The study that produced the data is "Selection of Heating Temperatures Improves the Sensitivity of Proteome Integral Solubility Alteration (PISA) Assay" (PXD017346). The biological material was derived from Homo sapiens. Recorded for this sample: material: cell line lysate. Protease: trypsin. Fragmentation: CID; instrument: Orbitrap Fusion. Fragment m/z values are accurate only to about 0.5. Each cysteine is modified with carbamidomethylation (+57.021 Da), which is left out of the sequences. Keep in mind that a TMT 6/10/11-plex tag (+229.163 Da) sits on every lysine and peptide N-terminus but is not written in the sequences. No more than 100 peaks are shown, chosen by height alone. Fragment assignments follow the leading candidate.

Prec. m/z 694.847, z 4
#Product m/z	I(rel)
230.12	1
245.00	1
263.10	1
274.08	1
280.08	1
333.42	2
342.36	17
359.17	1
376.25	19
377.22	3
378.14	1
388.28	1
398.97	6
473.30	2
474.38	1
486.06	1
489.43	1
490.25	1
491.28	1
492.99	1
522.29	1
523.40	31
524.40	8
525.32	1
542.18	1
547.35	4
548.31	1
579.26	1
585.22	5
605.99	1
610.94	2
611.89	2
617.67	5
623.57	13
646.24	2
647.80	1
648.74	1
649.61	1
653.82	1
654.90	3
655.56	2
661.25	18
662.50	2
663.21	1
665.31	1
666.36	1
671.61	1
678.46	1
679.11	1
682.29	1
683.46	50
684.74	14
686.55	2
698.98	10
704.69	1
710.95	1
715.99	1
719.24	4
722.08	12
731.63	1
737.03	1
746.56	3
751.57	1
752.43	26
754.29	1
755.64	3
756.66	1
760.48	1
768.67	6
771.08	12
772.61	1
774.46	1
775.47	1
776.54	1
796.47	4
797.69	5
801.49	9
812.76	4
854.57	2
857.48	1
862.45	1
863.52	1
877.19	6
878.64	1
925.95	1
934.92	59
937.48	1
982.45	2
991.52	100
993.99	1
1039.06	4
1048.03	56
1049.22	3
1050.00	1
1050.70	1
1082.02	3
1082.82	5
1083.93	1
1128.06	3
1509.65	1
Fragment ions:
376.25,y1 +K
523.40,y2 +F
683.46,y3 +C
342.36,y3(2+)
796.47,y4 +I
398.97,y4(2+)
698.98,y9(2+)
755.64,b11(2+)
812.76,b12(2+) +N
877.19,b13(2+) +E
746.56,b11-H2O(2+)
801.49,y18-H2O(3+) or y18-NH3(3+)
377.22,y1 M+1
524.40,y2 M+1
Likeliest peptide: QDPGTELLHCENEDLICFK
Match confidence: 99%
Runners-up: none
PTMs: only the fixed ones | Calculated mass: 2775.3613 Da | Bonds covered: 8 of 18 | Protein's organism: Homo sapiens | Precursor neutral mass: 2775.359 Da | Residues the ladder does not order: Q1-C10, D14-L15